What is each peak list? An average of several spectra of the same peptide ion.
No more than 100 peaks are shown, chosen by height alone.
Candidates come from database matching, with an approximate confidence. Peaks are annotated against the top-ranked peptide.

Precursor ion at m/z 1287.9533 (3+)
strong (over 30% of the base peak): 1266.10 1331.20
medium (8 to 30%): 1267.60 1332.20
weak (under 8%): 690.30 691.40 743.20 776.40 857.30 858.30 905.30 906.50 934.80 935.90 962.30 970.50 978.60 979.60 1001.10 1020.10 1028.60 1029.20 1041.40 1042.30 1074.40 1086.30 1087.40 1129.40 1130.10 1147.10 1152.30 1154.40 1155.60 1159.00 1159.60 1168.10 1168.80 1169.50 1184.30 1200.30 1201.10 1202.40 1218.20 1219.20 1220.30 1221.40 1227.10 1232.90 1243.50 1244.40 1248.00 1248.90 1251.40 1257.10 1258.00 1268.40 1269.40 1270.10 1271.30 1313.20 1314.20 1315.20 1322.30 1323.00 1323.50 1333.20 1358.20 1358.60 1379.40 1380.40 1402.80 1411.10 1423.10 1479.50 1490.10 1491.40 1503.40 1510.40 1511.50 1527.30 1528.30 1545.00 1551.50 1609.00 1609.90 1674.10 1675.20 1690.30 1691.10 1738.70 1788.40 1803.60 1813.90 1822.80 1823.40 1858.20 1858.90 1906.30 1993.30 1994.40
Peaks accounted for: 1266.10 -> y(24)++; 1331.20 -> b(11)+; 1332.20 -> b(11)+ M+1; 1257.10 -> y(24)-H2O++; 1168.10 -> y(22)++; 1041.40 -> y(10)+; 857.30 -> y(8)+; 1086.30 -> y(21)++; 1218.20 -> b(10)+; 906.50 -> y(17)++; 1323.00 -> y(25)++; 934.80 -> y(18)++; 1411.10 -> b(25)++; 1358.20 -> y(26)++; 1527.30 -> b(13)+; 1503.40 -> b(27)++; 1528.30 -> b(13)+ M+1; 1219.20 -> b(10)+ M+1; 1042.30 -> y(10)+ M+1; 858.30 -> y(8)+ M+1
Proposed peptides:
  EQPQYEENEAIPVYDTSGPYGDPQIAINVQQGLAK | 0.90
PTMs: none; Chemical formula: C170H257N43O60; Bonds covered: 9 of 34; Protein's organism: Escherichia coli; Order not shown by the fragments: E1-E9, P12-V13, D15-S17, P19-I25, A26-I27, N28-K35

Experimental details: Material from Escherichia coli was analysed. The peptide ions were fragmented by CID. Fragment masses are of low resolution, good to about 0.5 m/z.